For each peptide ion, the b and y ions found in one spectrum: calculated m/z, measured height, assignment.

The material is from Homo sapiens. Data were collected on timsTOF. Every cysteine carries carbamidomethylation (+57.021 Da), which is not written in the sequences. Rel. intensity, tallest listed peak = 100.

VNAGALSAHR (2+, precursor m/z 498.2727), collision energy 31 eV
342.177	79	b4
470.247	84	y4
583.331	41	y5
654.368	57	y6
684.367	81	b8
711.390	81	y7
782.427	74	y8
896.470	100	y9

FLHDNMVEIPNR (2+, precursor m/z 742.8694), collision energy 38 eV
386.215	92	y3
398.219	66	b3
499.299	20	y4
513.246	86	b4
627.289	100	b5
628.341	82	y5
727.410	46	y6
758.329	65	b6
857.397	41	b7
858.450	51	y7
972.493	77	y8
1087.520	52	y9
1099.524	66	b9

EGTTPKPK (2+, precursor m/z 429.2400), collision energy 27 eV
244.166	43	y2
469.313	100	y4
570.361	92	y5
614.314	52	b6
671.409	39	y6
728.430	65	y7

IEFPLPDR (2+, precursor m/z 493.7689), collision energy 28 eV
243.134	49	b2
387.199	36	y3
390.202	60	b3
500.283	25	y4
597.336	100	y5
744.404	40	y6
873.446	42	y7

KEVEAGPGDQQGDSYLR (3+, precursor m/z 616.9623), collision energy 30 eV
356.187	67	b7++
357.213	39	b3
486.256	40	b4
538.298	32	y4
557.293	35	b5
614.314	100	b6
618.286	43	y11++
656.294	64	b13++
710.347	51	y6
711.367	31	b7
838.405	33	y7
883.416	6	b9

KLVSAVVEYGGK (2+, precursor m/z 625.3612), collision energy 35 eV
341.255	97	b3
424.219	70	y4
428.287	63	b4
499.324	29	b5
553.262	96	y5
598.392	44	b6
652.330	96	y6
697.461	75	b7
751.398	14	y7
822.436	72	y8
826.503	100	b8
909.468	43	y9
989.567	25	b9
1008.536	80	y10
1121.620	48	y11

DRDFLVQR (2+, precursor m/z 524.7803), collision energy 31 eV
303.178	30	y2
387.162	38	b3
402.246	30	y3
515.330	20	y4
534.231	16	b4
647.315	32	b5
662.398	32	y5
746.383	100	b6
777.425	43	y6
874.442	44	b7

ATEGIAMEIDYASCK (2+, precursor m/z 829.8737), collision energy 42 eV
307.143	35	y2
359.156	53	b4
394.175	100	y3
465.213	42	y4
472.240	11	b5
543.277	61	b6
628.276	54	y5
743.303	56	y6
803.360	43	b8
856.387	45	y7
985.430	38	y8
1116.470	33	y9
1187.507	48	y10

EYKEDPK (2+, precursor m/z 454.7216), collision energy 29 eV
244.166	60	y2
488.235	74	y4
616.330	74	y5
665.278	36	b5
779.393	100	y6

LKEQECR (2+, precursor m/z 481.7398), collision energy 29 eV
335.150	41	y2
464.192	53	y3
592.251	62	y4
628.330	31	b5
721.293	100	y5
849.388	41	y6

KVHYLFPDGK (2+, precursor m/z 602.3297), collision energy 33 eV
319.161	41	y3
365.230	32	b3
416.214	100	y4
563.282	69	y5
641.377	69	b5
676.366	6	y6
788.445	25	b6
839.430	25	y7
885.498	22	b7
976.489	17	y8
1000.525	31	b8
1057.547	36	b9
1075.557	6	y9

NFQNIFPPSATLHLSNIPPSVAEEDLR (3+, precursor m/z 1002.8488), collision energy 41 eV
288.203	82	y2
390.177	66	b3
504.220	100	b4
556.783	71	y10++
617.304	80	b5
661.315	47	y5
764.373	58	b6
790.915	76	b14++
918.453	98	y8
1045.510	72	b9
1073.561	88	y20++
1112.558	55	y10
1122.087	64	y21++
1195.621	92	y22++
1225.642	23	y11
1309.185	58	y24++

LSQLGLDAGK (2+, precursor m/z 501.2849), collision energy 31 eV
275.171	41	y3
329.182	55	b3
390.198	59	y4
503.282	54	y5
560.304	65	y6
673.388	88	y7
798.436	28	b8
801.446	31	y8
888.479	100	y9